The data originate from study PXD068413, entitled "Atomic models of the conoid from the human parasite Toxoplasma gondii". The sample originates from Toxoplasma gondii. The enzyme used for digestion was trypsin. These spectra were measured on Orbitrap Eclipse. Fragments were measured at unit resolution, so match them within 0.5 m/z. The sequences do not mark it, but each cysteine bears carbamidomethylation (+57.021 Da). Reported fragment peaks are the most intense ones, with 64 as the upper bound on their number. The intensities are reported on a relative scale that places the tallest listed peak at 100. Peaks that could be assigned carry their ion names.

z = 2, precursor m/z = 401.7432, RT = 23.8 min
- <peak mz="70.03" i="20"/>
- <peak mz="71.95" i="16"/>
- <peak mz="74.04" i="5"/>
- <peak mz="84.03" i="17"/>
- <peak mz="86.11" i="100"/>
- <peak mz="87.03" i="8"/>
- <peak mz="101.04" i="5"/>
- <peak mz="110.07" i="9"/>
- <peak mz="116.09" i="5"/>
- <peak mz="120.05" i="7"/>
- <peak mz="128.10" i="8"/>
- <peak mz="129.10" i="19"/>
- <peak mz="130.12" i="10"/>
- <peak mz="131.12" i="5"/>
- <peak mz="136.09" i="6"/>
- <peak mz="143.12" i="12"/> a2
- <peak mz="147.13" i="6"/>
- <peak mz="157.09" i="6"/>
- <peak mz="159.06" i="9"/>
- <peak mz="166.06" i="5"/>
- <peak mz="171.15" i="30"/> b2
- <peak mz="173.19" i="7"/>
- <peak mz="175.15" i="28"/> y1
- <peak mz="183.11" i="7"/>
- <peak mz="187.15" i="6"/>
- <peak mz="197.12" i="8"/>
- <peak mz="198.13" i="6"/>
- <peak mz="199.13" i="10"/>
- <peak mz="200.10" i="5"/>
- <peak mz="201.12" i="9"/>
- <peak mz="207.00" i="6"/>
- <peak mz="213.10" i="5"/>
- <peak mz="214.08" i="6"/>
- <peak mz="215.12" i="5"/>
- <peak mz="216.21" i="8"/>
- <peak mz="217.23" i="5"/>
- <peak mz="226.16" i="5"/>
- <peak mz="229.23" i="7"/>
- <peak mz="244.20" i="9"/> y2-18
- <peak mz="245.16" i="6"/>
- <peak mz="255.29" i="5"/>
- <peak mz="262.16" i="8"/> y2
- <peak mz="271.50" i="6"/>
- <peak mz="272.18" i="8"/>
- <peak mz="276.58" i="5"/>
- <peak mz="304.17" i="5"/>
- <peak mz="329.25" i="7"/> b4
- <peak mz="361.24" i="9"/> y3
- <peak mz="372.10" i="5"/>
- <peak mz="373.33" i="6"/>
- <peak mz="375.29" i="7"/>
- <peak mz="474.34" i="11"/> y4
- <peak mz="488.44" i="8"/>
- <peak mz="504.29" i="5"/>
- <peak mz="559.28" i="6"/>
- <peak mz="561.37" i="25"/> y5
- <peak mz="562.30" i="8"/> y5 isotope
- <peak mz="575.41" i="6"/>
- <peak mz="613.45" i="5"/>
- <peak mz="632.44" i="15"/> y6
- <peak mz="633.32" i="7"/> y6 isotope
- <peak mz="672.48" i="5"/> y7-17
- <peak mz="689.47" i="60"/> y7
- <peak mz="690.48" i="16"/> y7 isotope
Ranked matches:
* LGASLVSR, confident
Modifications: none; Formula: C34H63N11O11; Matched intensity: 35%; From protein: Uncharacterized protein (TGME49_258970, S8F418); Species: Toxoplasma gondii